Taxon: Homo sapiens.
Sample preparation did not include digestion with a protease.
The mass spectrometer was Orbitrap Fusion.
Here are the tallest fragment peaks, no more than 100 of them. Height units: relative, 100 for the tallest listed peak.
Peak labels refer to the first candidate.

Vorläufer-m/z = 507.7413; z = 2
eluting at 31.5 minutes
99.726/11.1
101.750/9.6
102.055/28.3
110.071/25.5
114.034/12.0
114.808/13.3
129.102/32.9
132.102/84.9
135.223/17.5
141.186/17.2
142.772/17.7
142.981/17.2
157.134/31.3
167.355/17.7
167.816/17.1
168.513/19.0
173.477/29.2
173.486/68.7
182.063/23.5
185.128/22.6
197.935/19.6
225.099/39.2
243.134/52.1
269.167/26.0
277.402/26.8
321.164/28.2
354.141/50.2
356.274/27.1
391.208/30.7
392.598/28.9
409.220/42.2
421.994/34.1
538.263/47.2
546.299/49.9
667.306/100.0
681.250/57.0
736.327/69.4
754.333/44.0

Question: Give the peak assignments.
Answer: 102.055 [E immonium]; 110.071 [H immonium]; 132.102 [y1]; 157.134 [a2]; 185.128 [b2]; 225.099 [internal SH]; 243.134 [y2-H2O]; 354.141 [internal SHE]; 391.208 [b4-H2O]; 409.220 [b4]; 538.263 [b5]; 667.306 [b6]; 736.327 [b7-H2O]; 754.333 [b7]

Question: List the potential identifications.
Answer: ALSHEESEL (0.99)

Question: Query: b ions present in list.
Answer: b2, b4, b5, b6 and b7.

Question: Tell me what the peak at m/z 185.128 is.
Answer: Ion: b2. m/z: 185.128. Corresponds to the first 2 residues (AL), charge 1+.